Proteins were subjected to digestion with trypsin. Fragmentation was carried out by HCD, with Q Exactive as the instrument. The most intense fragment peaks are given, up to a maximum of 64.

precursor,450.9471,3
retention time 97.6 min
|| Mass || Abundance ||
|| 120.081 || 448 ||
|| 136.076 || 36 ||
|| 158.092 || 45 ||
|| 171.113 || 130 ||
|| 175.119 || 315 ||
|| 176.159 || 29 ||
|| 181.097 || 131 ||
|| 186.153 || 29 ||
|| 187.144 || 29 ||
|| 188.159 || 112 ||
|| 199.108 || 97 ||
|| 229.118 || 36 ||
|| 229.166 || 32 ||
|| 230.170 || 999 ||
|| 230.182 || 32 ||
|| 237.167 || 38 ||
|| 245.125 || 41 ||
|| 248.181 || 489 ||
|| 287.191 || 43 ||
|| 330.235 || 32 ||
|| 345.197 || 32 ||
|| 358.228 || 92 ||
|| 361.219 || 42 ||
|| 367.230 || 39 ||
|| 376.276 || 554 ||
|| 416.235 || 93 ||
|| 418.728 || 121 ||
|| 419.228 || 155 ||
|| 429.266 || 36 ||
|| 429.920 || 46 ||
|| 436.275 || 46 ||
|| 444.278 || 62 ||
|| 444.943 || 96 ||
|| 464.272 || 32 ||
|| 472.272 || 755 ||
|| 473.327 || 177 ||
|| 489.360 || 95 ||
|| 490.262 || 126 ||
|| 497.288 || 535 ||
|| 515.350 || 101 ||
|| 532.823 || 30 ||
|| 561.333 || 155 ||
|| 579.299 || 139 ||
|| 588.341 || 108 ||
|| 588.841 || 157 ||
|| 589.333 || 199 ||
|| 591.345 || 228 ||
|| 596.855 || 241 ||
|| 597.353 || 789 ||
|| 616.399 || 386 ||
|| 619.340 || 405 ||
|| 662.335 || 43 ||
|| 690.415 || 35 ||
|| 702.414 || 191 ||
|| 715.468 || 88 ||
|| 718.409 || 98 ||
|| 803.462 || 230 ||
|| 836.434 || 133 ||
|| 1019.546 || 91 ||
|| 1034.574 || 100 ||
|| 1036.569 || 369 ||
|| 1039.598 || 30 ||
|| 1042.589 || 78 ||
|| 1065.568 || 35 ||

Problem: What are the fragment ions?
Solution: 376.276 [y1] | 532.823 [y7^2+] | 287.191 [b1] | 358.228 [b2] | 472.272 [b3] | 619.340 [b4] | 718.409 [b5] | 515.350 [y2-NH3] | 616.399 [y3-NH3] | 715.468 [y4-NH3] | 330.235 [a2] | 444.278 [a3] | 591.345 [a4] | 690.415 [a5] | 444.943 [precursor-H2O^3+] | 120.081 [F immonium] | 230.170 [intact tag]

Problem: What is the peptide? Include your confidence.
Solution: [+229.1629]-GANFVTRK[+229.1629]
Reliability: 0.98

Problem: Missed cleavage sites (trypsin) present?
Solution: Missed sites: 1, after R7.

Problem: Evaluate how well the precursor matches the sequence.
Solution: The computed m/z is 450.9468; the error is therefore +0.7 ppm.

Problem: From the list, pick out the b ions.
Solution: b1, b2, b3, b4 and b5.